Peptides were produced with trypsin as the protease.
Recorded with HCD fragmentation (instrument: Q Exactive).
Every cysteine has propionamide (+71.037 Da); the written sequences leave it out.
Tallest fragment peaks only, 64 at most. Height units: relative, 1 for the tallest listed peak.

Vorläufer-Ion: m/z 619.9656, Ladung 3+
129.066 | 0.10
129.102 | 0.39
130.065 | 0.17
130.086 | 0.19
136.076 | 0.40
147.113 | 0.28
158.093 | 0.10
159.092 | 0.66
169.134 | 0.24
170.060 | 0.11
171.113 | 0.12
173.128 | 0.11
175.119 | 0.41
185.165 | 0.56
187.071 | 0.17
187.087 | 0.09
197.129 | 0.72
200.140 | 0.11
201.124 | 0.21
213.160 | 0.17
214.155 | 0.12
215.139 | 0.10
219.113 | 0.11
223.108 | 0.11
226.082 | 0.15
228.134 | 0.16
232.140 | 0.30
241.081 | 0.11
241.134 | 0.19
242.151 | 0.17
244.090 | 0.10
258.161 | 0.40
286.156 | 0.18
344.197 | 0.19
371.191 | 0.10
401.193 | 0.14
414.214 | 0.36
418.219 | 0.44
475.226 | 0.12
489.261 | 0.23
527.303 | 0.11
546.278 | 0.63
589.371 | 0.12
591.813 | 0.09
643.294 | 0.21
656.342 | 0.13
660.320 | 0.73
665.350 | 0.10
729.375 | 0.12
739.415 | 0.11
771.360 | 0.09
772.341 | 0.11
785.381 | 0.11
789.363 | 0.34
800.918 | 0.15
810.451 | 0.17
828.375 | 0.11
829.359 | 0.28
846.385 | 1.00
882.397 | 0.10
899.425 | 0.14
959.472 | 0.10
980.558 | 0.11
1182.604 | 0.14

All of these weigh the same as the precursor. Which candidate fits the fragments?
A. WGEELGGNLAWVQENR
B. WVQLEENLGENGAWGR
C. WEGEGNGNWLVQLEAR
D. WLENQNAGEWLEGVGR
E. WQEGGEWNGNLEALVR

The peptide is WVQLEENLGENGAWGR (B). Totals of matched b and y ions: 1 for A, 15 for B, 1 for C, 2 for D and 1 for E.

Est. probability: 99%
Identified fragments:
m/z 175.119: y1
m/z 232.140: y2
m/z 418.219: y3
m/z 489.261: y4
m/z 546.278: y5
m/z 660.320: y6
m/z 789.363: y7
m/z 846.385: y8
m/z 959.472: y9
m/z 286.156: b2
m/z 414.214: b3
m/z 527.303: b4
m/z 656.342: b5
m/z 785.381: b6
m/z 899.425: b7
m/z 158.093: y1-NH3
m/z 401.193: y3-NH3
m/z 643.294: y6-NH3
m/z 771.360: y7-H2O
m/z 772.341: y7-NH3
m/z 828.375: y8-H2O
m/z 829.359: y8-NH3
m/z 882.397: b7-NH3
m/z 258.161: a2
m/z 129.066: int GA
m/z 171.113: int LG
m/z 187.071: int GE
m/z 200.140: int VQ-CO
m/z 214.155: int QL-CO
m/z 228.134: int VQ
m/z 242.151: int QL
m/z 371.191: int QLE
m/z 159.092: imm. W